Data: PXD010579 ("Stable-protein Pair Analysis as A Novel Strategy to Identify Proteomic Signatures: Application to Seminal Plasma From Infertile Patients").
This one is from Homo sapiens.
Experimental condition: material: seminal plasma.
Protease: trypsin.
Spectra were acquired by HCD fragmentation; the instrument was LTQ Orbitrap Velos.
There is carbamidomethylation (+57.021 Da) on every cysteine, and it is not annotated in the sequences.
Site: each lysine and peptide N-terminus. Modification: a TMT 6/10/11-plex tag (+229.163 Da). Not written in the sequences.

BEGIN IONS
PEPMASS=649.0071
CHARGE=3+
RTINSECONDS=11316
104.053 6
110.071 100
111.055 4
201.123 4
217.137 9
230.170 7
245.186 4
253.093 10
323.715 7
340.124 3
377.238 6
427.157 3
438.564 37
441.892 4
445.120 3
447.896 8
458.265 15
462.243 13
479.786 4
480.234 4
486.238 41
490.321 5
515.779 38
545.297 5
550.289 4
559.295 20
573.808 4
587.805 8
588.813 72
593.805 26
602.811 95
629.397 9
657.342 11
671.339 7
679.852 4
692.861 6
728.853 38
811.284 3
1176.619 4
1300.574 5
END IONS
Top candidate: FLRPGDDSSHDLMLL
Probability correct: 0.99
Other contenders: nothing close
PTMs: only the fixed ones
Calculated monoisotopic mass: 1943.9978 Da
Mass error: +0.9 ppm
Matched intensity: 61%
Backbone bonds with an ion: 10 of 14
Organism: Homo sapiens
Specificity: one end was not made by the enzyme
Stretches of unproven order: P4-D6, L12-M13
Fragment matches:
245.186	y(2)
377.238	b(1)
490.321	b(2)
323.715	b(3)^2+
458.265	b(6)^2+
515.779	b(7)^2+
559.295	b(8)^2+
602.811	b(9)^2+
671.339	b(10)^2+
728.853	b(11)^2+
629.397	b(3)-NH3
550.289	b(8)-H2O^2+
593.805	b(9)-H2O^2+
253.093	internal HD
340.124	internal SHD
427.157	internal DSSH
104.053	immonium M
110.071	immonium H
230.170	intact tag